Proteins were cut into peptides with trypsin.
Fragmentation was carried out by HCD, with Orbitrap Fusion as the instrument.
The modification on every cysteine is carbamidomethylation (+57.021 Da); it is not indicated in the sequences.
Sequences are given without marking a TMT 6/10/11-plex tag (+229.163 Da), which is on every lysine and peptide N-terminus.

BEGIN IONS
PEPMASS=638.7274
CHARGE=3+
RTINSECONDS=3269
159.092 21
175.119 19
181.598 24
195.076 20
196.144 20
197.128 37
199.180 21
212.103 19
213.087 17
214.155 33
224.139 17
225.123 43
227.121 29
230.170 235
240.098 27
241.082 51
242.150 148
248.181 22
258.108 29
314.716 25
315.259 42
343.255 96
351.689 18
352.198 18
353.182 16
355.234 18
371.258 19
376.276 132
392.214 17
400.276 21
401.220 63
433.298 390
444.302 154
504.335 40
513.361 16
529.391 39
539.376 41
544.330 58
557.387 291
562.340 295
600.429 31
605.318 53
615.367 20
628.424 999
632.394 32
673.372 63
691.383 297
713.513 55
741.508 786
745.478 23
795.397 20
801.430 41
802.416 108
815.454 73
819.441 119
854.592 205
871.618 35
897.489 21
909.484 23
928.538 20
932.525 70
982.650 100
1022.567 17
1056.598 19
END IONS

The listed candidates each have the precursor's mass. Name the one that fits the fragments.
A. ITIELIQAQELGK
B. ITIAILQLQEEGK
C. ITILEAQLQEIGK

ITIAILQLQEEGK, labeled B.

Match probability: 0.99
Peak annotations: int(LQ-CO) 214.155; intact tag 230.170; int(QE-H2O) 240.098; int(LQ) 242.150; int(QE) 258.108; a1 315.259; b1 343.255; int(ILQ) 355.234; y1 376.276; y5-H2O++ 401.220; y2 433.298; b2 444.302; a3 529.391; b3-H2O 539.376; y3-H2O 544.330; b3 557.387; y3 562.340; a4 600.429; b4 628.424; y4-H2O 673.372; y4 691.383; a5 713.513; b5 741.508; y5-H2O 801.430; y5-NH3 802.416; y5 819.441; b6 854.592; y6 932.525; b7 982.650